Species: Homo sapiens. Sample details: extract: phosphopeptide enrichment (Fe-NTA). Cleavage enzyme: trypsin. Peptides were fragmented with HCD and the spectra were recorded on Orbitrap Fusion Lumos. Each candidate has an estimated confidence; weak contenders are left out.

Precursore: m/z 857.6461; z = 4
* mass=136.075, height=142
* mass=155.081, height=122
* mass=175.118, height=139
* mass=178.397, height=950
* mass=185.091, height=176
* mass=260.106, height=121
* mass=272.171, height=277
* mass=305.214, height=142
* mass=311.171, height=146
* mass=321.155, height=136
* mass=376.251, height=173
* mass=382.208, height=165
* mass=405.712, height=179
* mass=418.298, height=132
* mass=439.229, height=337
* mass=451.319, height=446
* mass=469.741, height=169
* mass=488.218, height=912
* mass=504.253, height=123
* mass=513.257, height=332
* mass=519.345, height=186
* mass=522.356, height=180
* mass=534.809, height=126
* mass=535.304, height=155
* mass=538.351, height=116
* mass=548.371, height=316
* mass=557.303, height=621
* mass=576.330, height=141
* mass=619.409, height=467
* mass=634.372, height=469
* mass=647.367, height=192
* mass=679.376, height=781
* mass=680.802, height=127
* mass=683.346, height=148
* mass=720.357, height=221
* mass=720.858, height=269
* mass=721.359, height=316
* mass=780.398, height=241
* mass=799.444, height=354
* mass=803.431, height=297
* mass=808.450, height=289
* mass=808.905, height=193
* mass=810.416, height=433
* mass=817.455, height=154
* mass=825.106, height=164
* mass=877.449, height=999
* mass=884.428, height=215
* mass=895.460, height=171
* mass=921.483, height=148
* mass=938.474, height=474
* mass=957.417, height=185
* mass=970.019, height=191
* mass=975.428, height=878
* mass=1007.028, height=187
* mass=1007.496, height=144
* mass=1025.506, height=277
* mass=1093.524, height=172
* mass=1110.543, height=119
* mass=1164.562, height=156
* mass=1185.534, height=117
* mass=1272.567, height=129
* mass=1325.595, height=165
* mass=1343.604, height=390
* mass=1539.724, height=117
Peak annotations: y1 at 175.118; y2 at 272.171; y5 at 557.303; y9 at 975.428; y9^2+ at 488.218; b1 at 418.298; b2 at 519.345; b3 at 679.376; b4 at 810.416; b5 at 938.474; b6 at 1025.506; b7 at 1185.534; b8 at 1272.567; b9 at 1343.604; b11 at 1539.724; y7-98 at 683.346; y8-98 at 780.398; y9-98 at 877.449; y9-18 at 957.417; y9-98^2+ at 439.229; y11-98 at 1093.524; y12-98 at 1164.562; b6-18 at 1007.496; b9-18 at 1325.595; internal GP at 155.081; internal PS at 185.091; internal MQ at 260.106; internal PVN at 311.171; internal APVN at 382.208; whole tag at 305.214
Suggested sequence: [+304.2071]-LTC[+57.0215]MQSC[+57.0215]SAPVNAGPSSLASEPPGS[+79.9663]PSTPR
Match probability: 99%
Modifications: a TMTpro tag on the N-terminus, carbamidomethylation on C3, carbamidomethylation on C7 and phosphorylation on S25; Theoretical neutral mass: 3426.5580 Da; Error: -0.8 ppm; Intensity explained: 53%; Cleavages seen: 14 of 29; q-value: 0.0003; Protein: Tonsoku-like protein (TONSL, Q96HA7); Residues: 881-910; Observed mass: 3426.555 Da; Order not fixed by the main ion series: P10-V11, N12-E21, P22-S25, P26-T28